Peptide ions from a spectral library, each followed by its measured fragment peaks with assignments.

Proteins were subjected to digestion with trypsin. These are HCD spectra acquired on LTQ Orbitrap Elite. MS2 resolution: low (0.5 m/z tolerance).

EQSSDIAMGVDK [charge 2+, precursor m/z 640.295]
120.0 7
129.1 42 y1-H2O
147.1 31 y1
170.0 8
195.2 6
199.0 8
212.1 17
213.2 6
216.0 10
223.1 7
239.3 6
240.2 82 b2-H2O
241.1 10
244.0 8
257.4 6
258.2 17 b2
262.2 34 y2
272.1 7
290.1 10
299.1 6
310.2 12
326.3 6
327.1 34 b3-H2O
331.4 6
345.5 8
361.3 10 y3
368.0 8
375.4 8
378.0 10
379.3 6
383.1 8
389.9 6
390.9 9
396.2 9
398.1 9
401.0 11
402.9 10
412.3 11
413.9 13
418.3 47 y4
419.2 12 y4 13C
423.0 6
439.5 11
446.3 7
447.2 6
452.9 6
455.0 6
461.3 7
463.1 8
474.2 9
479.7 6
484.2 8
486.2 8
493.2 10
494.4 9
495.2 6
496.2 7
502.4 8
504.1 7
511.2 25
512.1 21
513.9 13
521.3 8
529.2 25 b5-H2O
530.5 7
545.2 6
547.1 6 b5
549.3 43 y5
550.3 11 y5 13C
552.4 7
557.7 6
560.8 9
566.7 15
567.4 12
573.5 14
587.2 12
590.9 16
604.2 10
605.2 13
608.8 20
614.5 9
618.3 8
620.4 100 y6
621.4 20 y6 13C
622.4 14
631.3 20 parent-H2O++
642.3 7 b6-H2O
713.3 6 b7-H2O
714.3 8 b7-NH3
733.4 48 y7
734.5 17 y7 13C
800.3 7
848.5 45 y8
849.4 8 y8 13C
855.5 6
935.5 48 y9
936.6 11 y9 13C
1022.6 87 y10
1023.6 37 y10 13C
1080.5 7
Chance of being right: 0.99